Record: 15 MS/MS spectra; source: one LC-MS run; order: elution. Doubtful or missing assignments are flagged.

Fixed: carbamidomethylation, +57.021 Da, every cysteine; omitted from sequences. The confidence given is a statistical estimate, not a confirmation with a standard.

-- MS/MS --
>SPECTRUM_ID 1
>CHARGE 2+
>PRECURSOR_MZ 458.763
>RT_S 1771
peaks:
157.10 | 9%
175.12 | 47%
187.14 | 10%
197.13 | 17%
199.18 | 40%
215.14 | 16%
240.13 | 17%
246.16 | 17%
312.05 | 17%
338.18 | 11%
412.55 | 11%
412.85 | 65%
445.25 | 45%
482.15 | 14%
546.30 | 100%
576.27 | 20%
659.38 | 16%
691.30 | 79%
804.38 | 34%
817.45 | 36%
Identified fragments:
m/z 157.10: b2+
m/z 175.12: y1+
m/z 187.14: internal-TL-CO
m/z 197.13: internal-TL-H2O
m/z 215.14: internal-TL
m/z 240.13: b3-H2O+
m/z 246.16: y2+
m/z 445.25: y4+
m/z 546.30: y5+
m/z 659.38: y6+
m/z 817.45: y8+
Proposed peptide: VGTLTAQAR
Confidence: 0.99
Alternative assignments: none
Modified residues: none | Observed mass: 915.511 Da

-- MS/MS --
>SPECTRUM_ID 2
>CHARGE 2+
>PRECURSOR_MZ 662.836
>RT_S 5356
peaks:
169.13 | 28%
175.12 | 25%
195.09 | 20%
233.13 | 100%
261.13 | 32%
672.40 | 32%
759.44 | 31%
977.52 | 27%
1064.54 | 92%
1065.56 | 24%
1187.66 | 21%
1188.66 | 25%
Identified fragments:
m/z 175.12: y1+
m/z 233.13: a2+
m/z 261.13: b2+
m/z 672.40: y6+
m/z 759.44: y7+
m/z 977.52: y9+
m/z 1064.54: y10+
Proposed peptide: M[+15.9949]LSSMSPSIVTR
Confidence: 0.90
Alternative assignments: none
Modified residues: oxidation on M1 | Observed mass: 1323.657 Da

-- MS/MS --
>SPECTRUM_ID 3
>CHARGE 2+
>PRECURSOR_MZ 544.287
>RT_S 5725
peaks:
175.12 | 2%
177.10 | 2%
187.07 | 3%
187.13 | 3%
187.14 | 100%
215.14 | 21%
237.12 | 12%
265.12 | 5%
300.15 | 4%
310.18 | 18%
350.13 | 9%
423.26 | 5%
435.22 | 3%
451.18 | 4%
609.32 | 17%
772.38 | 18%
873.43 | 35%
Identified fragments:
m/z 187.07: internal-GE
m/z 187.14: a2+
m/z 215.14: b2+
m/z 237.12: internal-TY-CO
m/z 265.12: internal-TY
m/z 300.15: internal-GEL
m/z 310.18: y2+
m/z 350.13: internal-YGE
m/z 423.26: y3+
m/z 451.18: internal-TYGE
m/z 609.32: y5+
m/z 772.38: y6+
m/z 873.43: y7+
Proposed peptide: TLTYGELYK
Confidence: 0.99
Alternative assignments: none
Modified residues: none | Observed mass: 1086.559 Da

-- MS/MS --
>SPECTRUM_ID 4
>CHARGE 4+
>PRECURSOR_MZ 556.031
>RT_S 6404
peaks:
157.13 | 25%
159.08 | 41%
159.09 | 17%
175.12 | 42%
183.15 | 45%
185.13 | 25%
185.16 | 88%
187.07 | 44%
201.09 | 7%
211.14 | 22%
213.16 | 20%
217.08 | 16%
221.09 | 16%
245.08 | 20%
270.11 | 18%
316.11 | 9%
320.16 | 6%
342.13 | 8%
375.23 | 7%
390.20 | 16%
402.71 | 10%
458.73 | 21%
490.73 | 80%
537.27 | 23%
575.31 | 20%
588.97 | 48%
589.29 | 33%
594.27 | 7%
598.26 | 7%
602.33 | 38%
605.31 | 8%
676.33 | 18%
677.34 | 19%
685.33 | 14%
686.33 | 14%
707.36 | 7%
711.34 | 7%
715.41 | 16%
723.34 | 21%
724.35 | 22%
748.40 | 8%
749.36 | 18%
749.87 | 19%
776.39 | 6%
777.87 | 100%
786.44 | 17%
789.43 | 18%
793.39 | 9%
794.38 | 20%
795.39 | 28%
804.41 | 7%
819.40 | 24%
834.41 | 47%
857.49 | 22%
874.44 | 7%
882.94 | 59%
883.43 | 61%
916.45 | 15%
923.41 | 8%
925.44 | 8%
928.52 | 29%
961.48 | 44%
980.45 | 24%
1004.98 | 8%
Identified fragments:
m/z 175.12: y1+
m/z 185.16: a2+
m/z 213.16: b2+
m/z 342.13: internal-DEP
m/z 375.23: y3+
m/z 575.31: y5+
m/z 588.97: y17+++
m/z 676.33: y12-H2O++
m/z 749.36: y14++
m/z 749.87: b15-NH3++
m/z 777.87: y15++
m/z 793.39: y7+
m/z 834.41: y16++
m/z 882.94: y17++
m/z 961.48: y9+
m/z 1004.98: y19++
Proposed peptide: VIDEPLGGAHRDPASMAESIR
Confidence: 0.99
Alternative assignments: none
Modified residues: none | Observed mass: 2220.095 Da
Probable second peptide in the scan: ALAAALGQIER (2+), giving b2+ 185.13, y5+ 602.33, y6+ 715.41, y7+ 786.44, y8+ 857.49, y9+ 928.52

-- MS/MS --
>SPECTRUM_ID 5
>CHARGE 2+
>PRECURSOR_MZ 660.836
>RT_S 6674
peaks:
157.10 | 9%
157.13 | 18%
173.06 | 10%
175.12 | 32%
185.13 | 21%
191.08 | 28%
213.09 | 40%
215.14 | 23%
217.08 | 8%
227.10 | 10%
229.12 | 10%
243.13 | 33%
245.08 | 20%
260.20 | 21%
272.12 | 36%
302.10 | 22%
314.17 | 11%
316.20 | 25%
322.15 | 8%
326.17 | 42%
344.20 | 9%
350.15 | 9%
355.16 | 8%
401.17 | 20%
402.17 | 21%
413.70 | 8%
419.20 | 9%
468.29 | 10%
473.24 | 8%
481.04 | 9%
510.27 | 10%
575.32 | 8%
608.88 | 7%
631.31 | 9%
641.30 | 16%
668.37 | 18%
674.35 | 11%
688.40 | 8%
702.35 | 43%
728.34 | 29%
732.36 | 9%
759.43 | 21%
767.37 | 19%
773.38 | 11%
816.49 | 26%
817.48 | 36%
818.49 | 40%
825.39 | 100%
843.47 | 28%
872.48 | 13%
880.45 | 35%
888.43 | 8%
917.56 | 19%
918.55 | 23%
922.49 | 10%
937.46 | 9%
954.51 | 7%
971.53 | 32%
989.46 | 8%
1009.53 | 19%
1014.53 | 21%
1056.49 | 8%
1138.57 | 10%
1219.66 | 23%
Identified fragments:
m/z 175.12: y1+
m/z 215.14: a2+
m/z 243.13: b2+
m/z 314.17: b3+
m/z 322.15: y2+
m/z 419.20: y3+
m/z 668.37: y6-CH4SO+
m/z 732.36: y6+
m/z 1014.53: y10-CH4SO+
Proposed peptide: LEAAGFALEPM[+15.9949]R
Confidence: 0.65
Alternative assignments: YWQGLQEQIR (confidence 0.05)
The fragments do not clearly separate these candidates.
Observed mass: 1319.657 Da

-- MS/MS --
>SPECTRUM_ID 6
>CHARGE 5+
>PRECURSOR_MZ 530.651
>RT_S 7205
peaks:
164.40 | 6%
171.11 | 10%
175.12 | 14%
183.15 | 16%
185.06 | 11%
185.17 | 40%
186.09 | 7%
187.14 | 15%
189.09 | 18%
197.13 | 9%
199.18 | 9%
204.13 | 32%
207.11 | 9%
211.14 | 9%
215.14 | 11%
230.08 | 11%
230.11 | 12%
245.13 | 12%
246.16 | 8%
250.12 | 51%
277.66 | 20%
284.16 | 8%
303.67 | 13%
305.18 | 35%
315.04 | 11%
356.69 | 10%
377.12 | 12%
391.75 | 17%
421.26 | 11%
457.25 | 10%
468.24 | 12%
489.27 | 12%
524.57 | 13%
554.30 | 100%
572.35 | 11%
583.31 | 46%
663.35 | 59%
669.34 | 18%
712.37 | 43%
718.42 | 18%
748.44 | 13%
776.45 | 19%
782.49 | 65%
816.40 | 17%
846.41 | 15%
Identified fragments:
m/z 189.09: b2+
m/z 204.13: y2+
m/z 284.16: b3-H2O+
m/z 305.18: y3+
m/z 356.69: y6++
m/z 468.24: y4+
m/z 583.31: b10++
m/z 669.34: b6-H2O+
m/z 712.37: y6+
Proposed peptide: STLCKPIHLDVCSECHPFYTGK
Confidence: 0.90
Alternative assignments: none
Modified residues: only the fixed ones | Observed mass: 2648.219 Da

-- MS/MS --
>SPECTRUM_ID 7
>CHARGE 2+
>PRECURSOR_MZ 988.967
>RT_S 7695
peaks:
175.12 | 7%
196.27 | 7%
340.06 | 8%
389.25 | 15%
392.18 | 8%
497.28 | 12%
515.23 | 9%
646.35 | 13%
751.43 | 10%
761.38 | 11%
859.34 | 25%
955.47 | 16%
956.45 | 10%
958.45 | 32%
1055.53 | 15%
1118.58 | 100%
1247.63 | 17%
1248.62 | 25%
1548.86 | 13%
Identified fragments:
m/z 175.12: y1+
m/z 389.25: y3+
m/z 646.35: y6+
m/z 761.38: y7+
m/z 859.34: b7+
m/z 1118.58: y10+
m/z 1247.63: y11+
m/z 1248.62: y11+ M+1
Proposed peptide: DNQEDKEPLFDAADTLR
Confidence: 0.90
Alternative assignments: none
Modified residues: none | Observed mass: 1975.919 Da

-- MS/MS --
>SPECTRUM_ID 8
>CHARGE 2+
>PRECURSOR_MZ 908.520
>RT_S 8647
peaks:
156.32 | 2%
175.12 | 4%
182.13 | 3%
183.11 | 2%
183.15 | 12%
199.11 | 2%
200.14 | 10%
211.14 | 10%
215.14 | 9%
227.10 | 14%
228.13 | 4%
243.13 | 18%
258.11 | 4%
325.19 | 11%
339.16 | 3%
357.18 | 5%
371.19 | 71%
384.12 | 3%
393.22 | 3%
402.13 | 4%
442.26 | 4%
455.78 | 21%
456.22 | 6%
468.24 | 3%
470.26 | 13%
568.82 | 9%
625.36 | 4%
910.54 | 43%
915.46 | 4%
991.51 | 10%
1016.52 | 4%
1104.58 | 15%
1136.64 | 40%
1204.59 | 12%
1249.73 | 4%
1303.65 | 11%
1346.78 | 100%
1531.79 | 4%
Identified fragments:
m/z 175.12: y1+
m/z 183.15: internal-PL-CO
m/z 199.11: internal-PE-CO
m/z 200.14: internal-QV-CO
m/z 211.14: internal-PL
m/z 215.14: a2+
m/z 227.10: internal-PE
m/z 228.13: internal-QV
m/z 243.13: b2+
m/z 258.11: internal-EQ
m/z 325.19: internal-QVP
m/z 339.16: internal-EQV-H2O
m/z 357.18: internal-EQV
m/z 371.19: b3+
m/z 442.26: a4+
m/z 455.78: y9++
m/z 470.26: b4+
m/z 568.82: y11++
m/z 625.36: y12++
m/z 910.54: y9+
m/z 1136.64: y11+
m/z 1249.73: y12+
m/z 1346.78: y13+
Proposed peptide: IEQVPLPEPGAGQVLLR
Confidence: 0.90
Alternative assignments: none
Modified residues: none | Observed mass: 1815.025 Da

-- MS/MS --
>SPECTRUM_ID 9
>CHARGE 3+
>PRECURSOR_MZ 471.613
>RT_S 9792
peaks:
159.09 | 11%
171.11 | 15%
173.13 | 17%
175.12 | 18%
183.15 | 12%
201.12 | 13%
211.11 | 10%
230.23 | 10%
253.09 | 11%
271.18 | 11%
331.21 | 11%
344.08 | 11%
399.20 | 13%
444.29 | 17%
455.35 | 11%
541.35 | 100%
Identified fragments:
m/z 171.11: internal-IG
m/z 175.12: y1+
m/z 271.18: y5++
m/z 331.21: y3+
m/z 444.29: y4+
m/z 541.35: y5+
Proposed peptide: LIGQFAELPIVGR
Confidence: 0.90
Alternative assignments: none
Modified residues: none | Observed mass: 1411.817 Da

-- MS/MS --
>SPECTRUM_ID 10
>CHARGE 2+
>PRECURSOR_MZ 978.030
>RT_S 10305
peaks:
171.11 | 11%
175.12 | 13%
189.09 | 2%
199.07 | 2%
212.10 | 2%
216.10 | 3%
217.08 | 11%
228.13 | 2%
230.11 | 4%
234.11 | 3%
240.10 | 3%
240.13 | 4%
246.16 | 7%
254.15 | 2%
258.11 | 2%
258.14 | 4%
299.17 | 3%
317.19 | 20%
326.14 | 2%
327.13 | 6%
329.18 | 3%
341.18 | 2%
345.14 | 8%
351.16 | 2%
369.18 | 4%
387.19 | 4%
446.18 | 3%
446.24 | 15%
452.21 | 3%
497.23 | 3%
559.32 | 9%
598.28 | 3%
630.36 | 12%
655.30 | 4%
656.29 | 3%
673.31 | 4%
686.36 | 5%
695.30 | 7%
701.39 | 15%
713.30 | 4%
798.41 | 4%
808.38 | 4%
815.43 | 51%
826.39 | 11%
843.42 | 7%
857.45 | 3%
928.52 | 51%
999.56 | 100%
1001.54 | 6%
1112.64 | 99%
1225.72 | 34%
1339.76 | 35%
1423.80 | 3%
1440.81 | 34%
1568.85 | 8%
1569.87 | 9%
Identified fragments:
m/z 171.11: b2+
m/z 175.12: y1+
m/z 189.09: internal-SE-CO
m/z 199.07: internal-SE-H2O
m/z 212.10: internal-QT-H2O
m/z 216.10: internal-TN
m/z 217.08: internal-SE
m/z 228.13: internal-NL
m/z 230.11: internal-QT
m/z 240.10: internal-EQ-H2O
m/z 240.13: b3-H2O+
m/z 246.16: y2+
m/z 258.11: internal-EQ
m/z 258.14: b3+
m/z 299.17: internal-ALN
m/z 317.19: y3+
m/z 327.13: internal-SEQ-H2O
m/z 329.18: internal-TNL
m/z 345.14: internal-SEQ
m/z 369.18: b4-H2O+
m/z 387.19: b4+
m/z 446.24: y4+
m/z 497.23: b5-H2O+
m/z 559.32: y5+
m/z 598.28: b6-H2O+
m/z 630.36: y6+
m/z 701.39: y7+
m/z 713.30: b7-NH3+
m/z 798.41: y8-NH3+
m/z 815.43: y8+
m/z 826.39: b8-NH3+
m/z 843.42: b8+
m/z 928.52: y9+
m/z 999.56: y10+
m/z 1112.64: y11+
m/z 1225.72: y12+
m/z 1339.76: y13+
m/z 1440.81: y14+
Proposed peptide: GISEQTNLLALNAAIEAAR
Confidence: 0.98
Alternative assignments: none
Modified residues: none | Observed mass: 1954.045 Da

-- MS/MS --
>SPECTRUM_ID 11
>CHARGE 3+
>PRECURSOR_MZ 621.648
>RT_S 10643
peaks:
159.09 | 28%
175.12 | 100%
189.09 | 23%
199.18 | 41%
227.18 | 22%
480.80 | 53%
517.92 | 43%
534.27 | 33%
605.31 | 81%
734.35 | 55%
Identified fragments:
m/z 159.09: immonium W
m/z 175.12: y1+
m/z 199.18: a2+
m/z 227.18: b2+
m/z 534.27: y4+
m/z 605.31: y5+
m/z 734.35: y6+
Proposed peptide: LIATAWESSAVEAMVER
Confidence: 0.90
Alternative assignments: none
Modified residues: none | Observed mass: 1861.922 Da

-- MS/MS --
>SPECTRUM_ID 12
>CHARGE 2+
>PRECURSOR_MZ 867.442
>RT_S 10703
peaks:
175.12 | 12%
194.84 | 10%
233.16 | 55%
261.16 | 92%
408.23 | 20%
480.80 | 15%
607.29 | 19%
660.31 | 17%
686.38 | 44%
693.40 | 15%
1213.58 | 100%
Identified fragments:
m/z 175.12: y1+
m/z 233.16: a2+
m/z 261.16: b2+
m/z 408.23: b3+
m/z 607.29: y11++
m/z 686.38: y6+
m/z 1213.58: y11+
Proposed peptide: FLFLPEGEDPDSLVR
Confidence: 0.90
Alternative assignments: none
Modified residues: none | Observed mass: 1732.869 Da

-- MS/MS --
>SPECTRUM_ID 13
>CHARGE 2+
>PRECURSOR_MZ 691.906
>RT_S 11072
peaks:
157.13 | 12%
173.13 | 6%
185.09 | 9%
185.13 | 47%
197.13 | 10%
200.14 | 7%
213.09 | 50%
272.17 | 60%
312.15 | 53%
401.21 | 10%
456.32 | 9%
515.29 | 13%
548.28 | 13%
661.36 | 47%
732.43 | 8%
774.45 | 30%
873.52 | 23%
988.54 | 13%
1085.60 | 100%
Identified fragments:
m/z 157.13: a2+
m/z 185.09: internal-PD-CO
m/z 185.13: b2+
m/z 213.09: internal-PD
m/z 272.17: y2+
m/z 312.15: internal-PDV
m/z 401.21: y3+
m/z 548.28: y4+
m/z 661.36: y5+
m/z 774.45: y6+
m/z 873.52: y7+
m/z 988.54: y8+
m/z 1085.60: y9+
Proposed peptide: LAIPDVILFEPR
Confidence: 0.99
Alternative assignments: none
Modified residues: none | Observed mass: 1381.797 Da

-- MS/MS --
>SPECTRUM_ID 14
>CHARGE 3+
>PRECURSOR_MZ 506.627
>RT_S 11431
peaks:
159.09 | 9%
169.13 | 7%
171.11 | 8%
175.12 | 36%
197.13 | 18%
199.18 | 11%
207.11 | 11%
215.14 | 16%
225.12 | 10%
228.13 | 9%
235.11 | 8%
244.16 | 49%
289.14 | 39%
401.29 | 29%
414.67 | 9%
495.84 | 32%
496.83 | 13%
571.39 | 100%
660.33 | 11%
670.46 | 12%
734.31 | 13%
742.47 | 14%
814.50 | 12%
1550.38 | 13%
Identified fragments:
m/z 171.11: internal-GI
m/z 175.12: y1+
m/z 207.11: internal-SF-CO
m/z 215.14: a2+
m/z 225.12: b2-H2O+
m/z 228.13: internal-LN
m/z 235.11: internal-SF
m/z 401.29: y3+
m/z 571.39: y5+
m/z 670.46: y6+
m/z 814.50: y8+
Proposed peptide: ELSFLNSGVGILLR
Confidence: 0.90
Alternative assignments: none
Modified residues: none | Observed mass: 1516.859 Da

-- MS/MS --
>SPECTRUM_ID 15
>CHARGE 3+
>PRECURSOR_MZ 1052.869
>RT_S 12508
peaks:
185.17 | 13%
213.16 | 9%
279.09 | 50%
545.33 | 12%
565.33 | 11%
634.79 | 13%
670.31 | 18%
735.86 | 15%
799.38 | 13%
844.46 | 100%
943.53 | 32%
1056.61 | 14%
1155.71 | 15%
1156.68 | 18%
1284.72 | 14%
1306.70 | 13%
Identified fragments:
m/z 185.17: a2+
m/z 213.16: b2+
m/z 545.33: y5+
m/z 799.38: b8+
m/z 844.46: y8+
m/z 943.53: y9+
m/z 1056.61: y10+
m/z 1284.72: y12+
Proposed peptide: VLEAGEEAPMSATALVGDMEVLVPMAGLIDK
Confidence: 0.60
Alternative assignments: none
Observed mass: 3155.585 Da

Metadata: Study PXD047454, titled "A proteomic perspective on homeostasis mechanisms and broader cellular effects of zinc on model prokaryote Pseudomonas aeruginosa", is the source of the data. The analysed material came from Pseudomonas aeruginosa PAO1. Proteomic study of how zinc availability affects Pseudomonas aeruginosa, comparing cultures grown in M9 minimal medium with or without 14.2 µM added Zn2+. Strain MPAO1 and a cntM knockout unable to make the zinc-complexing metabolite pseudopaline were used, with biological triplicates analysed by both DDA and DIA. Conditions of this sample: material: cells; medium: M9 minimal medium; time: 16 h (mid-log phase). Proteins were subjected to digestion with trypsin. Note that the instrument was Q Exactive.